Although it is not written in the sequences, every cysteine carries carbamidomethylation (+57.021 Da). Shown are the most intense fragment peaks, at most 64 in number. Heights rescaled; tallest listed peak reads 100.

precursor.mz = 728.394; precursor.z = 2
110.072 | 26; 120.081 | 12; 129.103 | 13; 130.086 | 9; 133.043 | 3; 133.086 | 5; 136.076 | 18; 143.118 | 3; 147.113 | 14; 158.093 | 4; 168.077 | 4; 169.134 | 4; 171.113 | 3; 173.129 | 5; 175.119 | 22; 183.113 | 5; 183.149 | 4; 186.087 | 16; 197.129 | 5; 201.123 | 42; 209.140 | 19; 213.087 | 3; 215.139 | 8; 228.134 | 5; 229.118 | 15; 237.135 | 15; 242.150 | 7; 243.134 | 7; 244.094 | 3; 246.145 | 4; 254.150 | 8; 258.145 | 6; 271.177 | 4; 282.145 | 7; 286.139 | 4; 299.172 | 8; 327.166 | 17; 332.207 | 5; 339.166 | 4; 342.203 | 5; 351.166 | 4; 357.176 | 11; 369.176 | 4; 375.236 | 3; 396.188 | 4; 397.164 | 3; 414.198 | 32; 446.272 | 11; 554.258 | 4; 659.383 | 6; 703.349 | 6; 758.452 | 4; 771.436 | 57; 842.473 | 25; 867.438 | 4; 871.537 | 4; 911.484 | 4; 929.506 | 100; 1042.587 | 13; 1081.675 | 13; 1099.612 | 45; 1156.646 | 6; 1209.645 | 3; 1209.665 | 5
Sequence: DLQGISAPVEATVR, secure
Modifications: none
Formula: C62H106N18O22
Calculated mass: 1454.7729 Da
Matched intensity: 60%
Bonds covered: 9 of 13
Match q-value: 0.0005
Order not fixed by the main ion series: D1-L2, P8-E10, T12-V13
Annotation: y9 929.506; y7 771.436; y11 1099.612; a2 201.123; b4 414.198; y8 842.473; y1 175.119; QG internal 186.087; b2 229.118; y10 1042.587; y4 446.272; b3 357.176; LQG internal 299.172; LQ internal 242.150; GIS internal 258.145; PV internal 197.129; y12-H2O 1209.665; PV-CO internal 169.134; y1-NH3 158.093; b4-H2O 396.188; b3-H2O 339.166; GI-CO internal 143.118; y3 375.236; GI internal 171.113

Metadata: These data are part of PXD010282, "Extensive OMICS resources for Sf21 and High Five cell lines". The study's record names Spodoptera frugiperda and Trichoplusia ni. Proteolysis: trypsin. Multiply charged fragments may be listed at their singly charged m/z, since the data were charge-deconvoluted.